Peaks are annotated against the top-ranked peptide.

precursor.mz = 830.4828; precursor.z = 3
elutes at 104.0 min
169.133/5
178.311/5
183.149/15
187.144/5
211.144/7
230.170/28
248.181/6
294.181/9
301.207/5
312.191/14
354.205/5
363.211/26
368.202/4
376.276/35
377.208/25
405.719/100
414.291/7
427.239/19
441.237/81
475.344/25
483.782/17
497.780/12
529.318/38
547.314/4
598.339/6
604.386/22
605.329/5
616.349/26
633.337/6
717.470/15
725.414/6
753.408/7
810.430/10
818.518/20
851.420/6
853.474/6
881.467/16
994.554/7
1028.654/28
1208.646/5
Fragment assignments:
| m/z | ion |
|---|---|
| 405.719 | b6²⁺ |
| 441.237 | b7²⁺ |
| 529.318 | b3 |
| 376.276 | y1 |
| 1028.654 | y7 |
| 230.170 | whole tag |
| 616.349 | b4 |
| 377.208 | b5²⁺ |
| 475.344 | y2 |
| 604.386 | y3 |
| 818.518 | y5 |
| 881.467 | b7 |
| 183.149 | int. PI-CO |
| 717.470 | y4 |
| 312.191 | int. PIT |
| 497.780 | b8²⁺ |
| 810.430 | b6 |
| 294.181 | y3-NH3²⁺ |
| 211.144 | int. PI |
| 753.408 | b5 |
| 414.291 | b2 |
| 994.554 | b8 |
| 598.339 | b4-H2O |
| 853.474 | a7 |
| 633.337 | b11²⁺ |
| 725.414 | a5 |
| 1208.646 | b10 |
| 301.207 | b1 |
| 368.202 | b5-H2O²⁺ |
| 547.314 | b9²⁺ |
Rank 1: (tmt)-ALDSHGAIVDGPVPITIEVK(tmt)
Estimated confidence: 0.99
PTMs: a TMT 6/10/11-plex tag on the N-terminus and a TMT 6/10/11-plex tag on K20 | Formula: C107[13C]8H191N25[15N]2O33 | Error: -1.6 ppm | Matched intensity: 86% | Measured neutral mass: 2488.427 Da | Specificity: one end was not made by the enzyme

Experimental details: Origin (species): Mus musculus. The sample: material: jejunal tissue. Digestion enzyme: trypsin. Fragment spectra were generated by HCD and measured on Orbitrap Fusion Lumos.